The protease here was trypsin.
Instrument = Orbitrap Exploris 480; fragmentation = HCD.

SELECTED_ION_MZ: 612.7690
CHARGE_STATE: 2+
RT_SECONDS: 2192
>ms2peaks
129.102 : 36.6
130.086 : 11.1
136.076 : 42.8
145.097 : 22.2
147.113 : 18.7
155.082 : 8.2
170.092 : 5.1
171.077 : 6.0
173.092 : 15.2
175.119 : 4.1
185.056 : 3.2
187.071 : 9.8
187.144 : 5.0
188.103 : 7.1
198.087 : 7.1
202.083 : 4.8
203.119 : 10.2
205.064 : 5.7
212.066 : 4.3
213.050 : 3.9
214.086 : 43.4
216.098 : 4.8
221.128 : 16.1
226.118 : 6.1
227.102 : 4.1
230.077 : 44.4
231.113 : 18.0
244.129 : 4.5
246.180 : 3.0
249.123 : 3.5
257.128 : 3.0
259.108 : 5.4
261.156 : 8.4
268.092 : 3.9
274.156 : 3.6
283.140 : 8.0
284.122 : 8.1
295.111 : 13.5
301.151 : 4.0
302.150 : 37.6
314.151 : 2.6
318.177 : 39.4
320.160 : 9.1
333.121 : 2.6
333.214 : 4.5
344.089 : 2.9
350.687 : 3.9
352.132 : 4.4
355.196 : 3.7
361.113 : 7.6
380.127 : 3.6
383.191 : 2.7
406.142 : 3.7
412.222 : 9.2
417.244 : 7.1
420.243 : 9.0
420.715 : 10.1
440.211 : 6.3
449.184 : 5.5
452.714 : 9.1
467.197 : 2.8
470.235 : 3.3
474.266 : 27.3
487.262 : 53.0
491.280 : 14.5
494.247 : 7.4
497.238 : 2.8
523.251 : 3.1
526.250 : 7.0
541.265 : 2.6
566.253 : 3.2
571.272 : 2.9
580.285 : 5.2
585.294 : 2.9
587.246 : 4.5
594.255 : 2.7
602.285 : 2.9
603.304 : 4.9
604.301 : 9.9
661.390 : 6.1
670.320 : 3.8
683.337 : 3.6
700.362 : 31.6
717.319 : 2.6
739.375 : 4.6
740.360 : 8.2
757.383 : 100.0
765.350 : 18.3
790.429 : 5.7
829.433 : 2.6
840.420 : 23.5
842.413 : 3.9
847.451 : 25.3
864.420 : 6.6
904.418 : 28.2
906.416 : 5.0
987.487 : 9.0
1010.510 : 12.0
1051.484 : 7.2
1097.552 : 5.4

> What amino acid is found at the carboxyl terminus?
R (arginine).

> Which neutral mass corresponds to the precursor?
(m/z − 1.00728) × 2 = 1223.523 Da.

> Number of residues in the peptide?
Residue count: 10.

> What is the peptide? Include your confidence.
DNMVYDPSQR
Probability: 99%
Other contenders: none close

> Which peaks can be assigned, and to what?
- immonium Y, 136.076
- y1, 175.119
- a2, 202.083
- b2-18, 212.066
- b2-17, 213.050
- b2, 230.077
- a3, 333.121
- b3-17, 344.089
- b3, 361.113
- y4-17, 470.235
- y4, 487.262
- y5, 602.285
- y6, 765.350
- y7, 864.420
Likely interfering peptide: ATFM[Oxidation]GPEGVGNK [z=2] - y1 147.113, b2 173.092, y2 261.156, y3 318.177, b3 320.160, y4 417.244, b4 467.197, y5 474.266, y7 700.362, y8 757.383, y9 904.418, y10 1051.484